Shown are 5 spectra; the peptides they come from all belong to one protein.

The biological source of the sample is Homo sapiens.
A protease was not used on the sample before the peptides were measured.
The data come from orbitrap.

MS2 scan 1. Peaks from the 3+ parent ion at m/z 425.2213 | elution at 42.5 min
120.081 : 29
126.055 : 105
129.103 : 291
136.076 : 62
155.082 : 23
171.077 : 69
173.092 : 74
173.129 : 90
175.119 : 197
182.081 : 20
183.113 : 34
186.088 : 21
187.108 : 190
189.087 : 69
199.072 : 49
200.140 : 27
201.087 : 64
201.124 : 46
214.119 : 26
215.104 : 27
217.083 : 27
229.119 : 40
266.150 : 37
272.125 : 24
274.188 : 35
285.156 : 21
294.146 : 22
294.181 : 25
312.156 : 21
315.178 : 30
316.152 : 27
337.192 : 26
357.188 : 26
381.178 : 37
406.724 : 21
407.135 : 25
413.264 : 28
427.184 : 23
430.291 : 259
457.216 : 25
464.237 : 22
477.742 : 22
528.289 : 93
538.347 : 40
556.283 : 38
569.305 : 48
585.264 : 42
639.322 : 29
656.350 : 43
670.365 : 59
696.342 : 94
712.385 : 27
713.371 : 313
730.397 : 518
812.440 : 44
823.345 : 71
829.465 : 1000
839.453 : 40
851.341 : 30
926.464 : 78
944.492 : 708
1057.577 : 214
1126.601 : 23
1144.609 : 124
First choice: ESLDVGQDRVR
P(correct): 0.99
Interpreted peaks:
y1: 175.12
y2: 274.19
y3: 430.29
y5^2+: 337.19
y6: 730.40
y7: 829.47
y8: 944.49
y9: 1057.58
y10: 1144.61
b2: 217.08
y3-NH3: 413.26
y4-NH3: 528.29
y5-NH3: 656.35
y6-H2O: 712.39
y6-NH3: 713.37
y6-NH3^2+: 357.19
y7-NH3: 812.44
y7-NH3^2+: 406.72
y8-NH3^2+: 464.24
y10-H2O: 1126.60
b2-H2O: 199.07
b3-H2O: 312.16
b4-H2O: 427.18
a2: 189.09
int(SL-CO): 173.13
int(SL-H2O): 183.11
int(GQ): 186.09
int(DV-CO): 187.11
int(SL): 201.12
int(DV): 215.10
int(LD): 229.12
int(DVG): 272.13
int(VGQ): 285.16
int(SLD): 316.15
int(GQDR): 457.22

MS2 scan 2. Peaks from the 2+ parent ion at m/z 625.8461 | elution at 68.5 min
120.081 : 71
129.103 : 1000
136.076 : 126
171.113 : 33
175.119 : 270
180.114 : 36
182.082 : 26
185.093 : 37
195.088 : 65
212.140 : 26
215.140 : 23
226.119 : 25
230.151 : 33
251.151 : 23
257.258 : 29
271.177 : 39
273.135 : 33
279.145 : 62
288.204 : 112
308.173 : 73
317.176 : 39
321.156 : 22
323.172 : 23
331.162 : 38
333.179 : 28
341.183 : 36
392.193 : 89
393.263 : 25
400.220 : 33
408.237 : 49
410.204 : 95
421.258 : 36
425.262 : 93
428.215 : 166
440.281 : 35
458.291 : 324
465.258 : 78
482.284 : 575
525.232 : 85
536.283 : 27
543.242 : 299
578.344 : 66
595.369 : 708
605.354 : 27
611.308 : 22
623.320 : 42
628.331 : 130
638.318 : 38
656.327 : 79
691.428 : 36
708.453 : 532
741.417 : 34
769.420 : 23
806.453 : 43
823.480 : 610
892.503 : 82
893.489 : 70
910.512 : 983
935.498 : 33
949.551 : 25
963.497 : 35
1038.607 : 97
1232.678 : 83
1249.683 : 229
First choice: [Gln->pyro-Glu]-QTKSDILGHLR
P(correct): 0.99
Interpreted peaks:
y1: 175.12
y2: 288.20
y3: 425.26
y4: 482.28
y5: 595.37
y6: 708.45
y7: 823.48
y8: 910.51
y9: 1038.61
b3: 341.18
b4: 428.22
b5: 543.24
b6: 656.33
b9: 963.50
y2-NH3: 271.18
y3-NH3: 408.24
y4-NH3: 465.26
y5-NH3: 578.34
y6-NH3: 691.43
y7-NH3: 806.45
y8-H2O: 892.50
y8-NH3: 893.49
b3-H2O: 323.17
b4-H2O: 410.20
b5-H2O: 525.23
b6-H2O: 638.32
a2: 185.09
a4: 400.22
a6: 628.33
a9: 935.50
int(LG): 171.11
int(GH): 195.09
int(TK-H2O): 212.14
int(TK): 230.15
int(HL): 251.15
int(LGH): 308.17
int(KSD): 331.16
int(ILGH): 421.26

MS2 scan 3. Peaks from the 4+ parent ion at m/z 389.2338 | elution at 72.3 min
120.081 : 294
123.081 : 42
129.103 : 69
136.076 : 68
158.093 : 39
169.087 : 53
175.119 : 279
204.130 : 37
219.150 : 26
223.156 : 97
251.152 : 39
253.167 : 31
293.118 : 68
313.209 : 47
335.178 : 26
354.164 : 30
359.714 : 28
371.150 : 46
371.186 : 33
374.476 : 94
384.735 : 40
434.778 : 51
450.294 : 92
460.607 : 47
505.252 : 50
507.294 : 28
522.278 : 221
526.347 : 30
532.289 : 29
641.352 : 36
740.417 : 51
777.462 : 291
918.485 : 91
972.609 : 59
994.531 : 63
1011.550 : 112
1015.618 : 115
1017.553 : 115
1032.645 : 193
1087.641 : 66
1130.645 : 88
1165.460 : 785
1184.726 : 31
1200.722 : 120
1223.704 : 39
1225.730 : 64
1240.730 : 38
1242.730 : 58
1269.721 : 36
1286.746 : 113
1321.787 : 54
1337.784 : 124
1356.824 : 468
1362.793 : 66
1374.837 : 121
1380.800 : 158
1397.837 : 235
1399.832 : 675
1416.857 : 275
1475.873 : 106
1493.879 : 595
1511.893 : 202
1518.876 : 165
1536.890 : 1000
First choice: HIRDFVSRIVRR
P(correct): 0.99
Interpreted peaks:
y1: 175.12
y8: 1032.65
y11: 1416.86
b2: 251.15
b3^2+: 204.13
b4: 522.28
b5^2+: 335.18
b8: 1011.55
b10: 1223.70
b11^3+: 460.61
y1-NH3: 158.09
y2-H2O: 313.21
y4-NH3: 526.35
y7-NH3^2+: 434.78
y8-NH3: 1015.62
y9-NH3: 1130.65
y10-NH3: 1286.75
y11-NH3: 1399.83
b4-NH3: 505.25
b8-NH3: 994.53
a2: 223.16
prec-H2O^4+: 384.74
prec^2+: 777.46
int(IRDF): 532.29
immonium F: 120.08

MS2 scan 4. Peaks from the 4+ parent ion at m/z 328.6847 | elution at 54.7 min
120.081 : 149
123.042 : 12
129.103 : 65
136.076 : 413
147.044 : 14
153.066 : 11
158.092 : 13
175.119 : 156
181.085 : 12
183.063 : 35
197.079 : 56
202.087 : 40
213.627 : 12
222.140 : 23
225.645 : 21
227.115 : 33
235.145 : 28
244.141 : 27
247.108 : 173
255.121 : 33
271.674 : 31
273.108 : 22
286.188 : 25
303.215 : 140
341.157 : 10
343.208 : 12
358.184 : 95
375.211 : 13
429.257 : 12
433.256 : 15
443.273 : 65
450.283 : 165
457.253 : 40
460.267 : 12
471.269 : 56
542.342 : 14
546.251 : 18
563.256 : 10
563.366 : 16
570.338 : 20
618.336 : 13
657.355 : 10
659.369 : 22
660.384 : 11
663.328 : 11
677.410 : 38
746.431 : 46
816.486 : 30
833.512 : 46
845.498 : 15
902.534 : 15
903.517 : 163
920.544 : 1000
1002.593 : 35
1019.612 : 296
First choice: EYVSRNIFKR
P(correct): 0.99
Interpreted peaks:
y1: 175.12
y2: 303.22
y3: 450.28
y3^2+: 225.65
y4: 563.37
y5: 677.41
y6: 833.51
y7: 920.54
y8: 1019.61
y1-NH3: 158.09
y2-NH3: 286.19
y3-NH3: 433.26
y5-NH3: 660.38
y6-NH3: 816.49
y7-H2O: 902.53
y7-NH3: 903.52
y8-NH3: 1002.59
int(SR): 244.14
int(VSR): 343.21
int(SRN): 358.18
int(VSRN): 457.25
int(SRNI): 471.27
immonium F: 120.08
immonium Y: 136.08

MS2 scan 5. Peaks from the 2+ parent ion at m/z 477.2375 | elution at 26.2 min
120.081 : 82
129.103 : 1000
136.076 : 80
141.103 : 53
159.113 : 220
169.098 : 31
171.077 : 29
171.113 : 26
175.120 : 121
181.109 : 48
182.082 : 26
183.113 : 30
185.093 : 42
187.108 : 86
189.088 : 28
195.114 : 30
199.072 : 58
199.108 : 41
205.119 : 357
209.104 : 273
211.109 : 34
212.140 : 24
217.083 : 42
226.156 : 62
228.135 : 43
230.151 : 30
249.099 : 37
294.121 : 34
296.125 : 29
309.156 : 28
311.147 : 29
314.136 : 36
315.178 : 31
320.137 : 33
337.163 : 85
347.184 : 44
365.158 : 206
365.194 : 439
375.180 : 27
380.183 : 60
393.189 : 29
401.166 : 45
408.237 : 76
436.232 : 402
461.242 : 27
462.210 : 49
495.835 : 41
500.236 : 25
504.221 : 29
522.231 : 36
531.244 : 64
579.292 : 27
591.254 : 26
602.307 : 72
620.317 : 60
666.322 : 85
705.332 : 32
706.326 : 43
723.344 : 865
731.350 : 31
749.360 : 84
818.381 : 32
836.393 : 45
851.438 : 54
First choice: VQHAPSESV
P(correct): 0.99
Interpreted peaks:
y2: 205.12
b2: 228.14
b3: 365.19
b4: 436.23
b6: 620.32
b7: 749.36
b7^2+: 375.18
b8: 836.39
y2-H2O: 187.11
y5-H2O: 500.24
b2-NH3: 211.11
b3-H2O: 347.18
b6-H2O: 602.31
b7-H2O: 731.35
b8-H2O: 818.38
a4: 408.24
int(PSE-H2O): 296.13
int(PSE): 314.14
int(QHA): 337.16
int(HAPS): 393.19
int(PSES): 401.17

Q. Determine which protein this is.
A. Collagen alpha-3(VI) chain (COL6A3, P12111).